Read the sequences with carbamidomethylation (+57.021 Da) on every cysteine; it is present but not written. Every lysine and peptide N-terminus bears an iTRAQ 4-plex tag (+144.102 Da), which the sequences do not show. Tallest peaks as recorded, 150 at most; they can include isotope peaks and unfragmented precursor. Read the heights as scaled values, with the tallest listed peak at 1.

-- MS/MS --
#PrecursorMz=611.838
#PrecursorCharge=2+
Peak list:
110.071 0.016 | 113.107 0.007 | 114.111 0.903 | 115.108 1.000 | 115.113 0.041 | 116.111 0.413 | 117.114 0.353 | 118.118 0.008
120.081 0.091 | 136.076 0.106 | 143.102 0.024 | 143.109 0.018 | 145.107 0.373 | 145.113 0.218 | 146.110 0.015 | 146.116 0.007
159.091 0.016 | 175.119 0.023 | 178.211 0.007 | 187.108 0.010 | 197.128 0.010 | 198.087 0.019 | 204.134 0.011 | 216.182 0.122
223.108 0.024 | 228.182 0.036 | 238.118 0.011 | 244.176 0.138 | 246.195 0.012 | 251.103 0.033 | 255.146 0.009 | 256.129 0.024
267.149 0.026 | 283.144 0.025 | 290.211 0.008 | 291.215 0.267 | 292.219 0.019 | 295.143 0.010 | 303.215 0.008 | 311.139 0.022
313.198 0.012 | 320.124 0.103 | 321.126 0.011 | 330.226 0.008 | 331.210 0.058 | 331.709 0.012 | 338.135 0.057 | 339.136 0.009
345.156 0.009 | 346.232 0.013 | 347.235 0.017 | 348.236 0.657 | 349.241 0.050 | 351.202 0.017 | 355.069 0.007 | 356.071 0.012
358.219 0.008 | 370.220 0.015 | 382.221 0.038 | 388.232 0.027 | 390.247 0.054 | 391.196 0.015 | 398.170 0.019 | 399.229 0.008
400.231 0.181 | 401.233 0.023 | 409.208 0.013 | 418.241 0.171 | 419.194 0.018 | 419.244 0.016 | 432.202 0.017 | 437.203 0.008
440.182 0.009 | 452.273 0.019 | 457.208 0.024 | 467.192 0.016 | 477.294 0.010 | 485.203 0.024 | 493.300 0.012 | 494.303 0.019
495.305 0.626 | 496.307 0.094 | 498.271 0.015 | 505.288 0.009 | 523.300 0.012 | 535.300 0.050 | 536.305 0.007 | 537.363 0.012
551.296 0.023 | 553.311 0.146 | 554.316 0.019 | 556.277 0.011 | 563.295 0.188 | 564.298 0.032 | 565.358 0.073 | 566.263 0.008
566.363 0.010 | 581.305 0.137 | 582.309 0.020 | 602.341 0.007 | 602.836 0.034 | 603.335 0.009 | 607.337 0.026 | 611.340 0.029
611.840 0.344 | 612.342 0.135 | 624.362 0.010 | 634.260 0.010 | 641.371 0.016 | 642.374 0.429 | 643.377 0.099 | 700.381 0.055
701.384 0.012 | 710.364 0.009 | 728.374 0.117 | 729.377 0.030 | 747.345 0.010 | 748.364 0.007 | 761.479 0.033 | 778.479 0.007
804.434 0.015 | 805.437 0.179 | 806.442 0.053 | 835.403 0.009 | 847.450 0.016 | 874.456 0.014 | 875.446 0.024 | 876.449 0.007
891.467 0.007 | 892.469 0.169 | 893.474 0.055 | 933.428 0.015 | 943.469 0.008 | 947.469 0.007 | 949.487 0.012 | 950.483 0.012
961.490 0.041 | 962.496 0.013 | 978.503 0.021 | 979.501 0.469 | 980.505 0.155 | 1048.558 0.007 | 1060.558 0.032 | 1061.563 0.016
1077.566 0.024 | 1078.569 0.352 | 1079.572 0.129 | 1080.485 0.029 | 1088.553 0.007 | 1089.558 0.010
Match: VSSYFFGK (99%)
Modifications: only the fixed ones | Molecular formula: C54[13C]6H87N11[15N]2O14 | Monoisotopic mass: 1221.6637 Da | Matched intensity: 79% | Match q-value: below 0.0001
Marked peaks:
291.22 → y1 +K
348.24 → y2 +G
495.31 → y3 +F
642.37 → y4 +F
805.44 → y5 +Y
892.47 → y6 +S
979.50 → y7 +S
244.18 → b1 +V
331.21 → b2 +S
418.24 → b3 +S
581.31 → b4 +Y
728.37 → b5 +F
875.45 → b6 +F
330.23 → y2-H2O
477.29 → y3-H2O
624.36 → y4-H2O
874.46 → y6-H2O
961.49 → y7-H2O
313.20 → b2-H2O
400.23 → b3-H2O
563.30 → b4-H2O
710.36 → b5-H2O
216.18 → a1
303.22 → a2
390.25 → a3
553.31 → a4
700.38 → a5
847.45 → a6
602.84 → prec-H2O(2+)
611.84 → prec(2+)
223.11 → int SY-CO
251.10 → int SY
267.15 → int FF-CO
283.14 → int YF-CO
295.14 → int FF
311.14 → int YF
320.12 → int SSY-H2O
338.14 → int SSY
398.17 → int SYF
485.20 → int SSYF
120.08 → imm(F)
136.08 → imm(Y)
114.11 → tag reporter
115.11 → tag reporter
115.11 → tag reporter
116.11 → tag reporter
117.11 → tag reporter
118.12 → tag reporter iso1
292.22 → y1 iso1
321.13 → int SSY-H2O iso1
339.14 → int SSY iso1
349.24 → y2 iso1
401.23 → b3-H2O iso1
419.24 → b3 iso1
496.31 → y3 iso1
554.32 → a4 iso1
564.30 → b4-H2O iso1
582.31 → b4 iso1
603.34 → prec-H2O(2+) iso1
612.34 → prec(2+) iso1
643.38 → y4 iso1
701.38 → a5 iso1
729.38 → b5 iso1
806.44 → y5 iso1
876.45 → b6 iso1
893.47 → y6 iso1
962.50 → y7-H2O iso1
980.51 → y7 iso1

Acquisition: The sample under study is from Mus musculus. Sample conditions: material: sperm; itraq mix: Cmtm4 knockout and wild type. Protease used: trypsin. Spectra were acquired on Q Exactive.